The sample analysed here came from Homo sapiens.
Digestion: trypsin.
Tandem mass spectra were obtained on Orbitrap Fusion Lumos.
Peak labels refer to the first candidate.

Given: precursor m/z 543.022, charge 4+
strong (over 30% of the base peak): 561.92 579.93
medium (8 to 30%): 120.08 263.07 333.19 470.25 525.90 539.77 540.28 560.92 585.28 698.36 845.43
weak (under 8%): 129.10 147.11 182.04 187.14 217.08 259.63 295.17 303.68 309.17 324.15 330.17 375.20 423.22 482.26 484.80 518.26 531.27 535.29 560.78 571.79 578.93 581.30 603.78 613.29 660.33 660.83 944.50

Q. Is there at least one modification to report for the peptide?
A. Yes. Present: oxidation on M10.

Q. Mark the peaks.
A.
147.11 → y1 +K
333.19 → y2 +W
470.25 → y3 +H
585.28 → y4 +D
698.36 → y5 +L
845.43 → y6 +F
423.22 → y6^2
944.50 → y7 +V
603.78 → y9^2 +DM[Oxidation]
660.33 → y10^2 +L
129.10 → b2^2 +KK
535.29 → b4 +YD
375.20 → b6^2 +VD
482.26 → b8^2 +TL
539.77 → b9^2 +D
613.29 → b10^2 +M[Oxidation]
571.79 → y9-CH4SO^2
518.26 → b4-NH3
259.63 → b4-NH3^2
309.17 → b5-NH3^2
531.27 → b9-NH3^2
330.17 → int DTL
120.08 → imm(F)
660.83 → y10^2+i

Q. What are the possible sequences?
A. KKYDVDTLDM[Oxidation]VFLDHWK (99%)

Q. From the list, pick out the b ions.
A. b2, b4, b6, b8, b9 and b10.

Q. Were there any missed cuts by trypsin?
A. No cut occurred after K1 and K2, so the count is 2.

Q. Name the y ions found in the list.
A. y1, y2, y3, y4, y5, y6, y7, y9 and y10.